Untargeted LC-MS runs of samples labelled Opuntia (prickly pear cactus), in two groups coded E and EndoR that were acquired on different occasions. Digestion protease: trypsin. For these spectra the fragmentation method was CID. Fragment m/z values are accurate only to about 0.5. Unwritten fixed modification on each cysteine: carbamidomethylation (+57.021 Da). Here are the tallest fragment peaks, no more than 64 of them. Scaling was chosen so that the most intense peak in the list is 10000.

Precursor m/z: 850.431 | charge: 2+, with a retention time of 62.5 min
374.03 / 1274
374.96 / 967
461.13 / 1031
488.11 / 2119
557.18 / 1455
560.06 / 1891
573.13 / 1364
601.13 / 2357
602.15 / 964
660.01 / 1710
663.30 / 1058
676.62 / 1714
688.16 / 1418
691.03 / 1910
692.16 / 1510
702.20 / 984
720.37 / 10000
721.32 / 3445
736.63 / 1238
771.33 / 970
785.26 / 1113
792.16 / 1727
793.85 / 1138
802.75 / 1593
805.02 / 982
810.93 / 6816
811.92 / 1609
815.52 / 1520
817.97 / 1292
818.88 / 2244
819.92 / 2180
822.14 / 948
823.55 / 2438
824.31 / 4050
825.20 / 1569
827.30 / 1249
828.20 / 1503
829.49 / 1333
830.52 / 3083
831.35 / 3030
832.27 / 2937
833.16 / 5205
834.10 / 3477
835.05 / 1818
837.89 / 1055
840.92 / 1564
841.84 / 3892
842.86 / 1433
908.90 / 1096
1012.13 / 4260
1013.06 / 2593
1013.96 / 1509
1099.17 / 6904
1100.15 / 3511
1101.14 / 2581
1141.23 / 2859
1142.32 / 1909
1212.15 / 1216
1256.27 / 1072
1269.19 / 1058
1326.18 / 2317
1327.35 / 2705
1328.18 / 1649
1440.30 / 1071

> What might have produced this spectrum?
{"LFIGGLSYGTDDNSLK": "firm, 99%"}

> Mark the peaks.
374.03 b3
461.13 y4
488.11 b5
573.13 a6
601.13 b6
602.15 b6 iso1
660.01 a7
688.16 b7
691.03 y6
720.37 y14^2
792.16 y7
793.85 y15^2
833.16 b8-H2O
834.10 b8-H2O iso1
1012.13 y9
1013.06 y9 iso1
1099.17 y10
1100.15 y10 iso1
1212.15 y11
1269.19 y12
1326.18 y13
1440.30 b14

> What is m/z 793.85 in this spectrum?
The peak at m/z 793.85 is assigned to y15^2, which represents the last 15 residues (FIGGLSYGTDDNSLK), charge 2+.

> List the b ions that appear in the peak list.
b3, b5, b6, b7 and b14.